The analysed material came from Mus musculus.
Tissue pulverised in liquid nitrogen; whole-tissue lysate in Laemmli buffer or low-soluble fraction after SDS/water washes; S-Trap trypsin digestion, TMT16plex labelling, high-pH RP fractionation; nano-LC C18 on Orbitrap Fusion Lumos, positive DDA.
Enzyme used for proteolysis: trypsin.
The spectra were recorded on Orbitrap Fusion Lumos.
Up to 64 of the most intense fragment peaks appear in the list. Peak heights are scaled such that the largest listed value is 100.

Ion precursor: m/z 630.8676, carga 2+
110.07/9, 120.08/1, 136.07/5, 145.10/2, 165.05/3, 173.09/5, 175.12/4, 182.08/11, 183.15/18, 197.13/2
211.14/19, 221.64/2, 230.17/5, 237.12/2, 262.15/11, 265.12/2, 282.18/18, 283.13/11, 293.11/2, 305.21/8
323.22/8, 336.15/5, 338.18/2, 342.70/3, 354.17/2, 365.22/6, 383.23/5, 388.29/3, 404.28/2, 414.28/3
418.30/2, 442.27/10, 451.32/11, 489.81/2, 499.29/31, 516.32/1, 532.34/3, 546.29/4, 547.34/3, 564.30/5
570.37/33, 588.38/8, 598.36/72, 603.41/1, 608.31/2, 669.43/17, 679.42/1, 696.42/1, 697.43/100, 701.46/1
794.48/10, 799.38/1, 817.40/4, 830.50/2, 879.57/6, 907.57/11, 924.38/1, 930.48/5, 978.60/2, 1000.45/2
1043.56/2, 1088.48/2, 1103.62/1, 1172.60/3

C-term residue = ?
Tyrosine (Y)

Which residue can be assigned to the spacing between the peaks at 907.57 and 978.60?
The difference is 71.03, which corresponds to alanine (A), residue mass 71.04.

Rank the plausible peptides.
[TMTpro]-HGVVPLATY 0.99

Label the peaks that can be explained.
immonium H	110.07
immonium Y	136.07
internal-AT-CO	145.10
internal-AT	173.09
y1	182.08
internal-PL-CO	183.15
internal-VP	197.13
internal-PL	211.14
y2-H2O	265.12
internal-PLA	282.18
y2	283.13
intact tag	305.21
y3-H2O	336.15
y3	354.17
internal-PLAT	383.23
a1	414.28
b1	442.27
b7^2	489.81
b2	499.29
y5-H2O	546.29
y5	564.30
a3	570.37
b3	598.36
a4	669.43
b4-H2O	679.42
b4	697.43
b5	794.48
a6	879.57
b6	907.57
b7	978.60

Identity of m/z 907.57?
m/z 907.57 is identified as b6, representing the first 6 residues (HGVVPL), charge 1+.

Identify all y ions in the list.
y1, y2, y3 and y5.

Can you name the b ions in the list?
b1, b2, b3, b4, b5, b6 and b7.